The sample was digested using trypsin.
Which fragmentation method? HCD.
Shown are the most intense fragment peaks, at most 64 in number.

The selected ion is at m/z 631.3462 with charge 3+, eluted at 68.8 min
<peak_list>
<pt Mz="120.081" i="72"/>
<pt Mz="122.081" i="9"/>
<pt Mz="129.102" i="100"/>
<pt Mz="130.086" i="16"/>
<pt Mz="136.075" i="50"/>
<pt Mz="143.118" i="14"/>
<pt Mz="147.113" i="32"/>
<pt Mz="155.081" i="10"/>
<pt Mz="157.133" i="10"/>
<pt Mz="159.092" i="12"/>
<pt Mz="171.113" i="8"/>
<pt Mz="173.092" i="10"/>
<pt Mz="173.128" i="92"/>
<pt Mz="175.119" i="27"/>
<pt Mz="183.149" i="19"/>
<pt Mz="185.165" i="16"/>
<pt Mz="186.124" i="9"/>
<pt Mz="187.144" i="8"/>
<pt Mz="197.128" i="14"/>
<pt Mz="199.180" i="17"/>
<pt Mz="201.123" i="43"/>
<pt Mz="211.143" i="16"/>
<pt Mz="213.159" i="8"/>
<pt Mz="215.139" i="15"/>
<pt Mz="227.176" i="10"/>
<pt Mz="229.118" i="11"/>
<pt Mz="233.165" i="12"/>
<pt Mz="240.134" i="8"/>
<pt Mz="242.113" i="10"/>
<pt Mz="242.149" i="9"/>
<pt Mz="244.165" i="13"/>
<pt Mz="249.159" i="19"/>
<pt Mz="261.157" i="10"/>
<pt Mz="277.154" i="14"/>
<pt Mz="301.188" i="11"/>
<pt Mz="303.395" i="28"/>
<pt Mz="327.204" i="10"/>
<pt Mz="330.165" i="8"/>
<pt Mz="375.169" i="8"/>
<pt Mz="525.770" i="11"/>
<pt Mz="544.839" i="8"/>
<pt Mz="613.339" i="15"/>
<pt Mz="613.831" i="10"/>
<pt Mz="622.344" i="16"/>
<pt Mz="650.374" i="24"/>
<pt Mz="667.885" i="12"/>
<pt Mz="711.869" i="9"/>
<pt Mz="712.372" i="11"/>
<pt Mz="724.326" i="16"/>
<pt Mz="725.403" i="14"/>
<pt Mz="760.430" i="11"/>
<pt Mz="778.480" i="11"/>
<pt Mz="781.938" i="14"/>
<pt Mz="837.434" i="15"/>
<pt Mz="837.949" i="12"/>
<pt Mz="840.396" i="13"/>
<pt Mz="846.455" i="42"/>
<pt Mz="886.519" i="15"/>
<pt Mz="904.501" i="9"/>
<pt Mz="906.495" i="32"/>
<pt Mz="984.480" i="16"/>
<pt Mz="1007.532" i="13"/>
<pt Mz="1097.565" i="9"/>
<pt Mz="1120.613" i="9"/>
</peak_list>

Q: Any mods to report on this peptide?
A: No modification to report.

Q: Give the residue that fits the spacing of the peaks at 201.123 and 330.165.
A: With a residue mass of 129.043, glutamate (E) matches the gap of 129.042.

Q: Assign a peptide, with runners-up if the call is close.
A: TVELDTLLNDKPIQHR
Confidence: confident
Close rivals: -

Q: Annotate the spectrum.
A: {"a2": 173.128, "b2": 201.123, "y14^2": 846.455, "y1": 175.119, "y5": 650.374, "y12^2": 725.403, "y13^2": 781.938, "y8": 1007.532, "y11^2": 667.885, "y14-17^2": 837.949, "y6": 778.480, "y9": 1120.613, "b3": 330.165}